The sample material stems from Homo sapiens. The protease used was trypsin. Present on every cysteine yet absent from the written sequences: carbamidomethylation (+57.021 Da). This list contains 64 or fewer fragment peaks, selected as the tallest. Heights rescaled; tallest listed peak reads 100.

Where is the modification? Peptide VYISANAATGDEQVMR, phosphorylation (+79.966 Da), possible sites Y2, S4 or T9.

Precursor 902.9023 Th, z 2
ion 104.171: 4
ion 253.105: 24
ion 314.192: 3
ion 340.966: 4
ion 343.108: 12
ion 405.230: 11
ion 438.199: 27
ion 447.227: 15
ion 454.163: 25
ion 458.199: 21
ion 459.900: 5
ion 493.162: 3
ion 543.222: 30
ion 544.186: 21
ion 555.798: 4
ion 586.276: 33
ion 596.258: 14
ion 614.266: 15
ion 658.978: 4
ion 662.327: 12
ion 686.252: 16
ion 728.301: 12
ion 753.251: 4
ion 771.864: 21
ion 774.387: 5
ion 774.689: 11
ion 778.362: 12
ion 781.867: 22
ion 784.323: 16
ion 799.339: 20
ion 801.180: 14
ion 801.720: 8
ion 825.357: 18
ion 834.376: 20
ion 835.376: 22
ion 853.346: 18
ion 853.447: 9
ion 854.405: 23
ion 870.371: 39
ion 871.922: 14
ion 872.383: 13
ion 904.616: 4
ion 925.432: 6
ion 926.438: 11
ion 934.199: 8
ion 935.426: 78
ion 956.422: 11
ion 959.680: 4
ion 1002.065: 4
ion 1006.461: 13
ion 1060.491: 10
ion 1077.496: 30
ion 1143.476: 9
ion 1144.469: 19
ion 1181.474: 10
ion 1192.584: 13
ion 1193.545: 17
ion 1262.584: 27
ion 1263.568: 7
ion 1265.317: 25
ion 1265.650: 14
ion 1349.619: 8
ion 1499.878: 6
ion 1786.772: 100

It is Y2, and not S4, that fits b2 at 343.108 and y13 at 1349.619. What is seen for b4 at 543.222, b8 at 870.371 and y8 at 935.426 fits Y2 and does not fit T9. The modification resides on Y2; written in full, VY(ph)ISANAATGDEQVMR.

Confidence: 99%
Identified fragments:
935.43 y8
870.37 b8
543.22 b4
1077.50 y10
1262.58 y12
799.34 b7
834.38 y7
853.35 b8-NH3
614.27 b5
596.26 b5-H2O
1006.46 y9
343.11 b2
662.33 y5
728.30 b6
405.23 y3
1060.49 y10-NH3
1143.48 b11
1349.62 y13